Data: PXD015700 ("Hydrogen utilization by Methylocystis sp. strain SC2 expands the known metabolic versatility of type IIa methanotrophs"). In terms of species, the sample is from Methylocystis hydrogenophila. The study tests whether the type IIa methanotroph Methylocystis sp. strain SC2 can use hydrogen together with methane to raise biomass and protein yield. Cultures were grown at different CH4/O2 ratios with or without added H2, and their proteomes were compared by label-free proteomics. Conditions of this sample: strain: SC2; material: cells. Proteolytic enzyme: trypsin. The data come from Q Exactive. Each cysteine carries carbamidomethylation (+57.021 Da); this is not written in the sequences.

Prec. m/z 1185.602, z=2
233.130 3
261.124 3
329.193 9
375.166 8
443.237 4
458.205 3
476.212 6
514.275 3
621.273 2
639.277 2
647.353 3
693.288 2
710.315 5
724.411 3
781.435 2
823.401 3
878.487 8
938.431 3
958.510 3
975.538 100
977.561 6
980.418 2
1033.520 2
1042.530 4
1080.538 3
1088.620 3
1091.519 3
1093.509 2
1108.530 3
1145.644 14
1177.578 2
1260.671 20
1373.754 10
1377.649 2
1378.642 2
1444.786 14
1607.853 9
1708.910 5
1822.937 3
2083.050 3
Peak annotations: y3 at 329.193, y4 at 443.237, y5 at 514.275, y7 at 724.411, y8 at 781.435, y9 at 878.487, y10 at 975.538, y11 at 1088.620, y12 at 1145.644, y13 at 1260.671, y14 at 1373.754, y15 at 1444.786, y16 at 1607.853, y17 at 1708.910, y18 at 1822.937, y20 at 2083.050, y10-17 at 958.510, y20-17^2 at 1033.520, b8-17 at 980.418, b9-17 at 1093.509, b12-18 at 1377.649, b12-17 at 1378.642, int. PY-28 at 233.130, int. PY at 261.124, int. PYN at 375.166, int. TPYN at 476.212, int. PYNTY at 639.277, int. PYNTYA at 710.315
Match: WTPYNTYAIDGLPPGPIANPGR
Conf.: near certain, 99%
PTMs: none | Chemical formula: C110H160N28O31 | Monoisotopic mass: 2369.1804 Da | Bond coverage: 16 of 21 | Measured neutral mass: 2369.189 Da | Stretches of unproven order: W1-T2, P3-Y4, P16-I17, P20-R22